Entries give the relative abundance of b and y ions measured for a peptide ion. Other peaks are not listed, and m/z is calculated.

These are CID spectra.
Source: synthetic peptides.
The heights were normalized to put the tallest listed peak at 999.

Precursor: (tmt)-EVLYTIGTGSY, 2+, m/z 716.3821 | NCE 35
269.113/48 y2
326.135/95 y3
359.213/32 b1
427.182/48 y4
458.281/32 b2
484.204/618 y5
571.365/111 b3
597.288/254 y6
698.336/920 y7
734.429/412 b4
835.476/301 b5
861.399/95 y8
948.560/999 b6
974.483/48 y9
1005.582/127 b7
1073.551/32 y10
1106.630/238 b8
1163.651/79 b9

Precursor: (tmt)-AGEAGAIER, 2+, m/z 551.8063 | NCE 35
175.119/350 y1
244.645/20 y4²⁺
273.156/100 y5²⁺
301.207/150 b1
304.162/50 y2
358.229/80 b2
401.706/20 y8²⁺
417.246/40 y3
487.271/759 b3
488.283/140 y4
545.304/180 y5
558.308/90 b4
615.330/220 b5
616.341/789 y6
686.367/889 b6
745.384/50 y7
799.451/669 b7
802.405/450 y8
928.494/999 b8

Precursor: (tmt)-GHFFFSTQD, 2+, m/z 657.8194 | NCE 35
262.103/120 y2
287.192/20 b1
359.697/120 b4²⁺
363.151/90 y3
424.251/120 b2
433.232/350 b5²⁺
450.183/120 y4
476.748/130 b6²⁺
514.727/50 y8²⁺
527.271/120 b7²⁺
571.319/220 b3
591.301/999 b8²⁺
597.251/140 y5
718.387/420 b4
744.320/90 y6
865.456/619 b5
891.388/40 y7
952.488/250 b6
1028.447/500 y8
1053.536/230 b7

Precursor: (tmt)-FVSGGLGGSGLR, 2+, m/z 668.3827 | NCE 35
345.224/30 y3
377.239/649 b1
432.257/30 y4
476.307/460 b2
489.278/40 y5
546.299/140 y6
563.339/220 b3
620.361/110 b4
677.382/240 b5
716.405/100 y8
773.426/340 y9
790.466/300 b6
847.488/190 b7
860.458/999 y10
904.509/160 b8
959.527/889 y11
991.541/150 b9
1048.562/250 b10
1161.646/260 b11

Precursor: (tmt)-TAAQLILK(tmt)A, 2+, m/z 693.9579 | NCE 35
331.218/90 b1
402.255/110 b2
447.313/220 y2
473.292/110 b3
560.397/350 y3
601.351/250 b4
649.434/999 b8²⁺
673.481/260 y4
714.435/310 b5
786.565/190 y5
827.519/320 b6
914.624/130 y6
940.603/200 b7
985.661/190 y7
1056.698/190 y8

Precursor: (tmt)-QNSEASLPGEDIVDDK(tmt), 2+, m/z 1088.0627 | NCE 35
358.229/60 b1
376.276/250 y1
472.272/40 b2
491.303/270 y2
559.304/40 b3
606.330/80 y3
688.346/200 b4
705.398/60 y4
759.383/170 b5
818.482/310 y5
846.415/360 b6
852.430/20 y14²⁺
909.452/20 y15²⁺
933.509/120 y6
959.500/539 b7
1056.552/210 b8
1062.552/30 y7
1113.574/20 b9
1119.573/70 y8
1216.626/999 y9
1242.616/80 b10
1329.710/90 y10
1357.643/190 b11
1416.742/100 y11
1470.727/50 b12
1487.779/110 y12
1569.796/50 b13
1616.822/20 y13
1684.823/220 b14
1703.854/40 y14
1799.850/230 b15
1817.897/50 y15

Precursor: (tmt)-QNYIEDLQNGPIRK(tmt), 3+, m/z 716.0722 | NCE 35
358.229/70 b1
371.760/20 y4²⁺
376.276/140 y1
400.271/230 y5²⁺
457.293/30 y6²⁺
472.272/60 b2
521.322/20 y7²⁺
577.864/999 y8²⁺
635.335/240 b3
645.461/20 y3
699.899/40 y10²⁺
742.514/20 y4
748.419/80 b4
756.441/100 y11²⁺
799.535/50 y5
837.972/40 y12²⁺
877.462/110 b5
885.970/40 b13²⁺
894.994/170 y13²⁺
913.578/30 y6
992.489/430 b6
1041.637/20 y7
1105.573/40 b7
1154.721/30 y8
1233.631/20 b8
1269.748/10 y9
1347.674/20 b9
1398.790/10 y10

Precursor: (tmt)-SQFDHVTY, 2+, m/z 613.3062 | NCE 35
283.129/40 y2
382.197/10 y3
422.711/999 b5²⁺
445.261/10 b2
472.245/799 b6²⁺
519.256/40 y4
522.769/799 b7²⁺
592.329/30 b3
707.356/170 b4
844.415/140 b5
943.484/80 b6

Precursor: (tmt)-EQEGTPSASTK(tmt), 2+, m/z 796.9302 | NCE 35
359.213/130 b1
376.276/150 y1
460.766/10 y7²⁺
477.323/50 y2
487.271/90 b2
489.277/20 y8²⁺
564.355/130 y3
616.314/260 b3
617.827/60 y10²⁺
635.393/180 y4
673.335/280 b4
722.425/50 y5
774.383/999 b5
819.477/619 y6
920.525/90 y7
958.468/60 b7
977.547/270 y8
1029.505/70 b8
1106.589/90 y9
1116.537/50 b9
1217.585/60 b10
1234.648/80 y10

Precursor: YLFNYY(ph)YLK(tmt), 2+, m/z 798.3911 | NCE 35
277.155/100 b2
376.276/769 y1
424.223/70 b3
489.360/330 y2
529.762/150 y5²⁺
538.266/120 b4
586.783/110 y6²⁺
652.423/669 y3
660.317/919 y7²⁺
701.329/200 b5
716.859/50 y8²⁺
895.453/999 y4
944.359/230 b6
1058.516/579 y5
1107.422/110 b7
1172.559/450 y6
1220.506/240 b8
1319.627/90 y7

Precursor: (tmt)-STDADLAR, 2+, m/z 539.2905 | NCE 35
175.119/130 y1
317.202/40 b1
359.240/969 y3
418.250/20 b2
474.267/30 y4
533.277/599 b3
545.304/210 y5
604.314/30 b4
660.331/30 y6
719.341/999 b5
761.379/50 y7
832.425/120 b6
903.462/160 b7

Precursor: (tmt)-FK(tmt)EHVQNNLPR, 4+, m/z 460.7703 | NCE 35
175.119/20 y1
272.172/130 y2
334.204/200 b4³⁺
367.752/130 b2²⁺
371.204/70 y6²⁺
385.256/60 y3
420.738/140 y7²⁺
432.273/230 b3²⁺
447.927/160 b7³⁺
485.942/160 b8³⁺
499.299/90 y4
500.803/999 b4²⁺
523.636/80 b9³⁺
550.337/440 b5²⁺
555.987/40 b10³⁺
613.342/310 y5
614.366/160 b6²⁺
671.388/10 b7²⁺
728.409/10 b8²⁺
741.400/130 y6